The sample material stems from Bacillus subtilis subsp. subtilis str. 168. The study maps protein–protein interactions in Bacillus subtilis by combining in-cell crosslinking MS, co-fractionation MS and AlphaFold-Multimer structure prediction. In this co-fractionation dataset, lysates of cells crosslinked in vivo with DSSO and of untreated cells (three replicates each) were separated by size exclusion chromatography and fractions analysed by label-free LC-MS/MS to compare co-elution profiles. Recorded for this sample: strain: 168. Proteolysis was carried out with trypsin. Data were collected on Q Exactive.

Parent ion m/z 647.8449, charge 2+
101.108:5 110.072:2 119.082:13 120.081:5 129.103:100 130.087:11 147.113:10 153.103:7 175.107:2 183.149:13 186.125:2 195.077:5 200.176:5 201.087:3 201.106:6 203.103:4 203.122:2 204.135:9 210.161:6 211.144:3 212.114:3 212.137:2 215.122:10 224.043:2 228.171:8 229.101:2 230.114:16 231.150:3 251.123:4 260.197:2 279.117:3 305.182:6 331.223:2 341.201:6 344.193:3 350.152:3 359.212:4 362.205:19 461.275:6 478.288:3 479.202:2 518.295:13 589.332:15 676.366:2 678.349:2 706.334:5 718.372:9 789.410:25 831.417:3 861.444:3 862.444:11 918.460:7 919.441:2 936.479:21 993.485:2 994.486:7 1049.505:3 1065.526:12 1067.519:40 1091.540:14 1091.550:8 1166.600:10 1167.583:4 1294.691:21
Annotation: a1 101.108; imm. F 120.081; y1-H2O 129.103; y1-NH3 130.087; y1 147.113; y2-H2O 186.125; a2 200.176; internal-AE 201.087; y2 204.135; b2-H2O 210.161; b2-NH3 211.144; b2 228.171; internal-MF-CO 251.123; internal-MF 279.117; y3 305.182; b3-H2O 341.201; y4-H2O 344.193; internal-MFA 350.152; b3 359.212; y4 362.205; y5 461.275; y6 518.295; y7 589.332; y8 718.372; y9 789.410; y10-H2O 918.460; y10 936.479; y11-H2O 1049.505; y11 1067.519; b11 1091.550; y12 1166.600; precursor 1294.691
Sequences that fit:
  KVMFAEAGVGTGK [0.99]
Modified residues: none
Formula: C57H95N15O17S
Intensity explained: 70%
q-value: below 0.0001
Source protein: Probable ATP-dependent helicase YpvA (ypvA, P50831)
Position in protein: 58-70
Protein's organism: Bacillus subtilis